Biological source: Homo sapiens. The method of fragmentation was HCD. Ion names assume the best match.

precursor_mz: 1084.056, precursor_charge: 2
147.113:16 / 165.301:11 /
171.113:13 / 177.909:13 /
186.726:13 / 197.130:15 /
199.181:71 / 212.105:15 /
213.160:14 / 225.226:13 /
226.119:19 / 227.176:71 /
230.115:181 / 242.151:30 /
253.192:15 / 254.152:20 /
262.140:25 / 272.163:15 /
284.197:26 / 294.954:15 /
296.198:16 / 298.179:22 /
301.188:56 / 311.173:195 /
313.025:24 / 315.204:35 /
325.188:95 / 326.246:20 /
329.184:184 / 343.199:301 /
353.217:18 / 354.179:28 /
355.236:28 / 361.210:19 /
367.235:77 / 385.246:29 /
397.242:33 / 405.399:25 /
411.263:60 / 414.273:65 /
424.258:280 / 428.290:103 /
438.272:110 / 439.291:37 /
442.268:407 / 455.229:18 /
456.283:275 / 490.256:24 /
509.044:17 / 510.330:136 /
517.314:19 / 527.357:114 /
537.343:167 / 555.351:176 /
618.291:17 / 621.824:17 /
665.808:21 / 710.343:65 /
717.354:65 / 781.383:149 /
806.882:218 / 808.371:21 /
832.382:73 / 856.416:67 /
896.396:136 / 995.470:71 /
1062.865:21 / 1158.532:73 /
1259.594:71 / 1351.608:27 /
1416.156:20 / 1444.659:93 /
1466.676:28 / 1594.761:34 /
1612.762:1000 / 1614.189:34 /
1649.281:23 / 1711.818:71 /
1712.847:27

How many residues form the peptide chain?
21 residues.

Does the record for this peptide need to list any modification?
None to report.

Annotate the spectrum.
- 147.113: y1
- 171.113: int(AV)
- 197.130: int(VP)
- 199.181: a2
- 212.105: int(QT-H2O)
- 226.119: int(PAG)
- 227.176: b2
- 230.115: int(QT)
- 242.151: int(AAV)
- 254.152: int(LSA-H2O)
- 262.140: y2
- 272.163: int(LSA)
- 296.198: b3-H2O
- 325.188: int(VPAG)
- 329.184: int(SAAV)
- 343.199: y3-H2O
- 354.179: int(PAGQ)
- 361.210: y3
- 367.235: b4-H2O
- 385.246: b4
- 428.290: a5
- 438.272: b5-H2O
- 455.229: int(PAGQT)
- 456.283: b5
- 490.256: y4
- 527.357: a6
- 537.343: b6-H2O
- 555.351: b6
- 618.291: int(PAGQTY)
- 710.343: y6
- 781.383: y7
- 806.882: y15^2+
- 856.416: y16^2+
- 896.396: y8
- 995.470: y9
- 1158.532: y10
- 1259.594: y11
- 1444.659: y13
- 1594.761: y15-H2O
- 1612.762: y15
- 1711.818: y16

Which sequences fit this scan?
LLSAAVPAGQTYVDAGYEVDK (confidence 99%)